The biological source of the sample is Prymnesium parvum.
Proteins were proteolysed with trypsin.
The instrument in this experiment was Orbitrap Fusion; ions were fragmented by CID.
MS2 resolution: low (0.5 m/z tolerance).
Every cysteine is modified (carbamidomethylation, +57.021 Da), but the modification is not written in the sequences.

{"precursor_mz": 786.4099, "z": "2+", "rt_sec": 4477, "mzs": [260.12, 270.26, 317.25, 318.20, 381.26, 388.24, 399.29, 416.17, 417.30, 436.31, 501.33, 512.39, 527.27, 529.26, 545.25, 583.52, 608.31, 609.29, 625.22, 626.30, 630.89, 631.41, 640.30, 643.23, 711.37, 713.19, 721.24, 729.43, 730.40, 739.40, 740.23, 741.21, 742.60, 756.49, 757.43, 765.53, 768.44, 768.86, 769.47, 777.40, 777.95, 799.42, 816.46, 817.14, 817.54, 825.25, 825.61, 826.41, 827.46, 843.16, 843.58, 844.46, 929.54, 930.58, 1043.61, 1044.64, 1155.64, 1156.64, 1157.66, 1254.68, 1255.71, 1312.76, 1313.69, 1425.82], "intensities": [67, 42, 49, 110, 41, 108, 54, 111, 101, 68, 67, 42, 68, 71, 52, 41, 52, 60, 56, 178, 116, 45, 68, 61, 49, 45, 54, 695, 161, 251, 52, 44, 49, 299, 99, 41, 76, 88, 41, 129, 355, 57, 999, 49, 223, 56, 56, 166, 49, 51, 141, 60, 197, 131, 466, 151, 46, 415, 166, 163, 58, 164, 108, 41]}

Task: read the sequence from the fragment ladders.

The precursor is at m/z 786.4099, its charge is 2+, and its neutral mass is 1570.805 Da.

y series, read from the C-terminus, starting from water plus a proton (19.018):
y(n) 318.20: +299.18 = a gap that fits L/I + W (order open)
y(n) 417.30: +99.10 = V
y(n) 545.25: +127.95 = K/Q
y(n) 729.43: +184.18 = a gap that fits A + L/I, or P + S (order open)
y(n) 816.46: +87.03 = S
y(n) 929.54: +113.08 = L/I
y(n) 1043.61: +114.07 = N
y(n) 1156.64: +113.03 = L/I
y(n) 1312.76: +156.12 = a gap that fits R, or G + V (order open)
From the last y ion to the intact peptide (MH+): 259.05 = a gap that fits C(+57.02) + V, or K/Q + M (order open)

b ladder (N-terminus first), start = proton (1.007):
b2 260.12: +259.11 = a gap that fits C(+57.02) + V, or K/Q + M (order open)
b3 317.25: +57.13 = G
b4 416.17: +98.92 = V
b5 529.26: +113.09 = L/I
b6 643.23: +113.97 = N
b7 756.49: +113.26 = L/I
b8 843.58: +87.09 = S
b(n) 1155.64: +312.06 = maybe R + R
b(n) 1254.68: +99.04 = V
b(n) 1425.82: +171.14 = a gap that fits G + N (order open)
Delta (MH+ - H2O - last b): 127.98 = K/Q

Sequence with mass gaps: [gap 259.11]GVLNLS[gap 184.18](K/Q)V[gap 171.14](K/Q). L stands for leucine or isoleucine, which have the same mass.

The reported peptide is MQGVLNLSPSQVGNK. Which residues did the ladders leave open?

259.11 = MQ (calculated 259.099)
184.18 = PS (calculated 184.085)
171.14 = GN (calculated 171.064)
Whole peptide: calculated 1570.814 Da, measured 1570.805.

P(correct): 99%
Fragment matches: 318.20 is y3 | 417.30 is y4 | 545.25 is y5 | 729.43 is y7 | 816.46 is y8 | 929.54 is y9 | 1043.61 is y10 | 1156.64 is y11 | 1312.76 is y13 | 260.12 is b2 | 317.25 is b3 | 416.17 is b4 | 529.26 is b5 | 643.23 is b6 | 756.49 is b7 | 843.58 is b8 | 1155.64 is b11 | 1254.68 is b12 | 1425.82 is b14 | 527.27 is y5-H2O | 711.37 is y7-H2O | 799.42 is y8-NH3 | 512.39 is b5-NH3 | 625.22 is b6-H2O | 626.30 is b6-NH3 | 739.40 is b7-NH3 | 825.61 is b8-H2O | 826.41 is b8-NH3 | 388.24 is a4 | 501.33 is a5 | 777.40 is precursor-H2O++ | 730.40 is y7 iso1 | 740.23 is b7-NH3 iso1 | 757.43 is b7 iso1 | 827.46 is b8-NH3 iso1 | 844.46 is b8 iso1 | 930.58 is y9 iso1 | 1044.64 is y10 iso1 | 1157.66 is y11 iso1 | 1313.69 is y13 iso1